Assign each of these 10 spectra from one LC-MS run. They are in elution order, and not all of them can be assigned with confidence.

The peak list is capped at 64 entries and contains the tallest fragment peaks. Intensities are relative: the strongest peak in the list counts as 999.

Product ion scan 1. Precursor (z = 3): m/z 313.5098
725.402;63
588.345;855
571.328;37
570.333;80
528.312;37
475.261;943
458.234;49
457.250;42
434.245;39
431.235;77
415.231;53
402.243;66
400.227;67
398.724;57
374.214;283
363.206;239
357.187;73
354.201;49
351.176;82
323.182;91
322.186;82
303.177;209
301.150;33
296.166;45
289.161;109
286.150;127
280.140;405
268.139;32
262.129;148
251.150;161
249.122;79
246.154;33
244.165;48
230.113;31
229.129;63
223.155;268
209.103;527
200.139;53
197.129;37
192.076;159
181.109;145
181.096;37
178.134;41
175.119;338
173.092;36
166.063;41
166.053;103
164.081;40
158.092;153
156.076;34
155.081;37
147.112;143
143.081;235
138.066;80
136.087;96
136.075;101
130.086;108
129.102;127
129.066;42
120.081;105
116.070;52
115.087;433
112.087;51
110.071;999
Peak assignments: 110.07: imm H, 112.09: imm R-NH3, 115.09: a2, 129.07: internal AG, 143.08: b2, 155.08: internal TA-H2O, 158.09: y1-NH3, 173.09: internal TA, 175.12: y1, 181.11: internal AH-CO, 209.10: internal AH, 223.16: internal HI-CO, 229.13: y2-NH3, 230.11: internal TAG, 246.15: y2, 251.15: internal HI, 280.14: internal AAH, 286.15: y3-NH3, 301.15: internal TAGA, 303.18: y3, 322.19: internal AHI, 323.18: a4, 351.18: b4, 354.20: y7-H2O 2+, 357.19: y4-NH3, 363.21: y7 2+, 374.21: y4, 398.72: y8 2+, 434.25: y9 2+, 457.25: y5-H2O, 458.23: y5-NH3, 475.26: y5, 570.33: y6-H2O, 588.35: y6, 725.40: y7
Match: AAAHITAGAR - 0.50; or AAAHLTAGAR - 0.50

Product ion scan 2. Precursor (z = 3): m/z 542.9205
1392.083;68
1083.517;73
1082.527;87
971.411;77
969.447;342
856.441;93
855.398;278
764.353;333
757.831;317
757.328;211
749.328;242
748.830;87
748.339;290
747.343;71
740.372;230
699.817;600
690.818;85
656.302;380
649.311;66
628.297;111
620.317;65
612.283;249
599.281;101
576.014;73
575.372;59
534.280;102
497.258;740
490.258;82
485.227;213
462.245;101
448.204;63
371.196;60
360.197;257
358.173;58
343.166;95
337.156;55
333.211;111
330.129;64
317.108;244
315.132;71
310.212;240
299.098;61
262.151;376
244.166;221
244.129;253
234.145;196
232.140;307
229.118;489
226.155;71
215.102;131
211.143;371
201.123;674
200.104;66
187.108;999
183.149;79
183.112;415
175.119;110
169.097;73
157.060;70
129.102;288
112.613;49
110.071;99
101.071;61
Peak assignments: 101.07: imm Q, 110.07: imm H, 175.12: y1, 201.12: a2, 229.12: b2, 232.14: y2, 244.13: internal DK, 317.11: internal DSGG, 343.17: y3-NH3, 358.17: internal NDK, 360.20: y3, 485.23: y8 2+, 497.26: y4, 599.28: y10 2+, 612.28: y5, 656.30: y12 2+, 690.82: y13-H2O 2+, 699.82: y13 2+, 740.37: y6, 757.33: y14 2+, 757.83: y14 2+ isotope, 855.40: y7, 969.45: y8, 1082.53: y9
Match: LDSGGDLNDKDHQGR - 0.99
Elemental formula: C64H103N23O27 | Calculated mass: 1625.7394 Da | Precursor error: +0.2 ppm | Residues whose order the peaks leave open: none

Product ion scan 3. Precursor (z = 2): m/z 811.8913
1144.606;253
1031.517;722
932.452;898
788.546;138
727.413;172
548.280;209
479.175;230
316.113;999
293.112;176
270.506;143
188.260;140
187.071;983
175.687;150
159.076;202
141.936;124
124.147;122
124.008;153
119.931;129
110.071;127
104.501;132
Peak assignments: 110.07: imm H, 159.08: a2, 187.07: b2, 293.11: internal EY, 316.11: b3, 479.18: b4, 548.28: y4, 932.45: y8, 1031.52: y9, 1144.61: y10
Match: GEEYIVGQQAHTYK - 0.90
Elemental formula: C72H107N19O24 | Calculated mass: 1621.7736 Da | Precursor error: -3.4 ppm | Residues whose order the peaks leave open: G1-E2, G7-A10, H11-K14

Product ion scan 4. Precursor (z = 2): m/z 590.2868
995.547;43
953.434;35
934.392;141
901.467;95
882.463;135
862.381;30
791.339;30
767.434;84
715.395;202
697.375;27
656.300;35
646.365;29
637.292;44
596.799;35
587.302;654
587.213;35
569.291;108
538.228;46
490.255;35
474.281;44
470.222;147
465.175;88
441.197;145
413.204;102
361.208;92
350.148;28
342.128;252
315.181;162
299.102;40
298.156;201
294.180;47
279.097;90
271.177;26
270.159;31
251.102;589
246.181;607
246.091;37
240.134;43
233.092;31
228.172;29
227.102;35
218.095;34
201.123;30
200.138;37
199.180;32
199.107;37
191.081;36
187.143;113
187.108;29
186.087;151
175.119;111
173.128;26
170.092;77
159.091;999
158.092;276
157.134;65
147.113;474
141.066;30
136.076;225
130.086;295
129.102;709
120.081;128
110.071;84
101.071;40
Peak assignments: 129.10: y1-H2O, 130.09: y1-NH3, 136.08: imm Y, 147.11: y1, 159.09: imm W, 199.11: internal PE-CO, 227.10: internal PE, 228.17: y2-H2O, 246.18: y2, 251.10: a2, 279.10: b2, 315.18: internal WK, 342.13: internal PED, 350.15: internal YW, 361.21: y3, 441.20: internal PEDV, 465.18: b3, 470.22: internal KPED, 490.26: y4, 569.29: y5-H2O, 587.30: y5, 715.40: y6, 934.39: b7
Match: DYWKPEDVK - 0.99
Elemental formula: C55H78N12O17 | Calculated mass: 1178.5608 Da | Precursor error: -1.5 ppm | Residues whose order the peaks leave open: D1-Y2

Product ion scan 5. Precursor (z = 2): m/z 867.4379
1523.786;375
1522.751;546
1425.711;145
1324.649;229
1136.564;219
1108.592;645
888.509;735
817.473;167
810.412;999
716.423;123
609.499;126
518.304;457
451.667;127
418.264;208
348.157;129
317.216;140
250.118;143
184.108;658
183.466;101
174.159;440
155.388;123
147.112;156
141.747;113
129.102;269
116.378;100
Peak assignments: 129.10: y1-H2O, 147.11: y1, 184.11: a2, 317.22: y3, 418.26: y4, 716.42: y7, 810.41: y16 2+, 817.47: y8, 888.51: y9, 1108.59: y11, 1425.71: y14, 1522.75: y15
Match: NPPTTDGYATGQITGLK - 0.99
Elemental formula: C75H120N20O27 | Calculated mass: 1732.8632 Da | Precursor error: -1.1 ppm | Residues whose order the peaks leave open: T4-D6, G7-Y8, G11-I13, G15-L16

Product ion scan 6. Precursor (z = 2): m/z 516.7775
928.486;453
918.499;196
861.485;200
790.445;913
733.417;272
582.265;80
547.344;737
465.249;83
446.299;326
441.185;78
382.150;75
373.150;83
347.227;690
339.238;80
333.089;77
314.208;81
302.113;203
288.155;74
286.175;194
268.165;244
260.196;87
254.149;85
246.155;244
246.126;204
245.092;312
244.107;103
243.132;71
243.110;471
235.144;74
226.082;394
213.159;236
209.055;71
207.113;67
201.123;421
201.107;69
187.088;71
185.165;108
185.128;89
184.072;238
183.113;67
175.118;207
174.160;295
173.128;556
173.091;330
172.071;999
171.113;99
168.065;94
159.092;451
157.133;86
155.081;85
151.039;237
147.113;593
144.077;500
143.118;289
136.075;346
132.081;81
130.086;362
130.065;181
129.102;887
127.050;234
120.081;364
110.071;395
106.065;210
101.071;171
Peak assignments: 129.10: y1-H2O, 130.09: y1-NH3, 144.08: a2, 147.11: y1, 159.09: imm W, 172.07: b2, 173.13: internal TV-CO, 183.11: internal TV-H2O, 201.12: internal TV, 226.08: b3-NH3, 243.11: b3, 244.11: internal GW, 260.20: y2, 288.16: internal TVS, 347.23: y3, 446.30: y4, 547.34: y5, 733.42: y6, 790.45: y7, 861.49: y8, 918.50: y9
Match: NGAGWTVSIK - 0.99
Elemental formula: C46H73N13O14 | Calculated mass: 1031.5400 Da | Precursor error: +0.4 ppm | Residues whose order the peaks leave open: none

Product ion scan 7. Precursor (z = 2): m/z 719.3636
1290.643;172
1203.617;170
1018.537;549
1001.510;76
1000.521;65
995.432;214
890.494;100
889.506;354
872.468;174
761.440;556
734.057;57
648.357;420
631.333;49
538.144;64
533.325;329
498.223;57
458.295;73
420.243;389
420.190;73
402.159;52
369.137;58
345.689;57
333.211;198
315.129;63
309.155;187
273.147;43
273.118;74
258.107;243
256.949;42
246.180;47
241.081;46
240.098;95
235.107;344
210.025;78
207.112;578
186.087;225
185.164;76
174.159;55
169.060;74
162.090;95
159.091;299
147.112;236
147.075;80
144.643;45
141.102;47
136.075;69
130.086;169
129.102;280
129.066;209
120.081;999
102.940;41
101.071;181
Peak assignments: 101.07: imm Q, 120.08: imm F, 129.10: y1-H2O, 130.09: y1-NH3, 147.11: y1, 186.09: internal GQ, 207.11: a2, 235.11: b2, 240.10: internal QE-H2O, 246.18: y2, 258.11: internal QE, 273.12: internal SGQ, 315.13: internal GQE, 333.21: y3, 402.16: internal SGQE, 420.19: b4, 420.24: y4, 533.33: y5, 631.33: y6-NH3, 648.36: y6, 761.44: y7, 872.47: y8-NH3, 889.51: y8, 1000.52: y9-H2O, 1001.51: y9-NH3, 1018.54: y9, 1203.62: y11, 1290.64: y12
Match: FSGQEQLDLSSVK - 0.99
Elemental formula: C62H100N16O23 | Calculated mass: 1436.7147 Da | Precursor error: -1.4 ppm | Organism: Riptortus pedestris | Residues whose order the peaks leave open: G3-Q4

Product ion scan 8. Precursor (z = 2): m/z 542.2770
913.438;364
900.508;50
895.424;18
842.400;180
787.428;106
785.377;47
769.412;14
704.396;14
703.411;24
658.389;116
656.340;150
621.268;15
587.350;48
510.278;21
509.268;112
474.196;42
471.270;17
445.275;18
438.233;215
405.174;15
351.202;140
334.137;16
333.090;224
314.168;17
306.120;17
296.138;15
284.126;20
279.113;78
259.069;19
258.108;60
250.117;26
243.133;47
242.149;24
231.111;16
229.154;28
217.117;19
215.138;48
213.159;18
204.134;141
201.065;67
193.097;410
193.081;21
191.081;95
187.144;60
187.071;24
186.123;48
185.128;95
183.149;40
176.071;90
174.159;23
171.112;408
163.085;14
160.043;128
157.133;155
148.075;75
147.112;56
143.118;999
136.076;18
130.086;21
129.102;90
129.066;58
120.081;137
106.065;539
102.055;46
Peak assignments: 102.06: imm E, 120.08: imm F, 129.07: internal AG, 129.10: y1-H2O, 130.09: y1-NH3, 143.12: a2, 147.11: y1, 171.11: b2, 186.12: y2-H2O, 187.07: internal GE, 204.13: y2, 242.15: b3, 258.11: internal AGE, 334.14: internal GEF, 351.20: y3, 405.17: internal AGEF, 438.23: y4, 509.27: y5, 656.34: y6, 785.38: y7, 842.40: y8, 895.42: y9-H2O, 913.44: y9
Match: AVAGEFASFGK - 0.99
Elemental formula: C50H74N12O15 | Calculated mass: 1082.5397 Da | Precursor error: -0.2 ppm | Residues whose order the peaks leave open: A1-V2

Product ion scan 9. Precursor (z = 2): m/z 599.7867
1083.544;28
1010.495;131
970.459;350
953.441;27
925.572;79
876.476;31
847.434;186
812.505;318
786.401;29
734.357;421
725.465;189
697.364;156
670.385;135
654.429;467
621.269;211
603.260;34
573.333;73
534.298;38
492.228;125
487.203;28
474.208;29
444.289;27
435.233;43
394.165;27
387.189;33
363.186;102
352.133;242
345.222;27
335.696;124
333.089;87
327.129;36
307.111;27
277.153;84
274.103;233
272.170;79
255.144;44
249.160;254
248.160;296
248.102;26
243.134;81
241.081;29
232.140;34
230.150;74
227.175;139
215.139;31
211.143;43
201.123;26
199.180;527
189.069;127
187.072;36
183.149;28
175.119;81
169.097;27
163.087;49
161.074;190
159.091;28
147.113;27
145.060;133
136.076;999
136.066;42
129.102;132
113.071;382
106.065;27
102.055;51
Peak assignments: 102.06: imm E, 129.10: y1-H2O, 136.08: imm Y, 147.11: y1, 161.07: a2, 189.07: b2, 230.15: y2-H2O, 248.16: y2, 352.13: b3, 363.19: y3, 487.20: internal LEED, 492.23: y4, 603.26: y5-H2O, 621.27: y5, 734.36: y6, 847.43: y7, 1010.50: y8
Match: GMYLLEEDTK - 0.99
Elemental formula: C52H83N11O19S | Calculated mass: 1197.5587 Da | Precursor error: +0.1 ppm | Residues whose order the peaks leave open: G1-M2

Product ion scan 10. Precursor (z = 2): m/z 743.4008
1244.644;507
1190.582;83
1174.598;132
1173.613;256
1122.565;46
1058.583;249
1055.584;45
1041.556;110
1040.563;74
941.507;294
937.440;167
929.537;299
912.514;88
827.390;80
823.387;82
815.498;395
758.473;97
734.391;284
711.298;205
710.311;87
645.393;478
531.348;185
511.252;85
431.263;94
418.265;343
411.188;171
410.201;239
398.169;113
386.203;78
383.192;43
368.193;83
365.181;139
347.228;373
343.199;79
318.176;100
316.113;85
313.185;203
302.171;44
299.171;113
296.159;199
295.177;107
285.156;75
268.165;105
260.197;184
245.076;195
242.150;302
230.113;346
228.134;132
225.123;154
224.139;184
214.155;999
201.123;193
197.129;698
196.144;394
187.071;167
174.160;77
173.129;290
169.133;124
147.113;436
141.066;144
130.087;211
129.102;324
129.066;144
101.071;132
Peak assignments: 101.07: a1, 129.10: y1-H2O, 130.09: y1-NH3, 147.11: y1, 173.13: internal SI-CO, 187.07: internal AD, 201.12: internal SI, 214.16: a2, 224.14: b2-H2O, 225.12: b2-NH3, 228.13: internal IN, 242.15: b2, 245.08: internal DE, 260.20: y2, 285.16: internal NGI, 295.18: b3-H2O, 296.16: b3-NH3, 299.17: internal NLA, 313.19: b3, 316.11: internal ADE, 347.23: y3, 386.20: internal NLAS, 410.20: b4-H2O, 411.19: b4-NH3, 418.27: y4, 531.35: y5, 645.39: y6, 710.31: b7-H2O, 711.30: b7-NH3, 734.39: parent-H2O 2+, 758.47: y7, 815.50: y8, 823.39: b8-H2O, 912.51: y9-NH3, 929.54: y9, 937.44: b9-H2O, 1040.56: y10-H2O, 1041.56: y10-NH3, 1058.58: y10, 1173.61: y11, 1244.64: y12
Match: QLADENGINLASIK - 0.99
Elemental formula: C63H108N18O23 | Calculated mass: 1484.7835 Da | Precursor error: +2.4 ppm | Residues whose order the peaks leave open: Q1-L2

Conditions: The protein sample was treated with trypsin for digestion. The mass spectrometer was Q Exactive.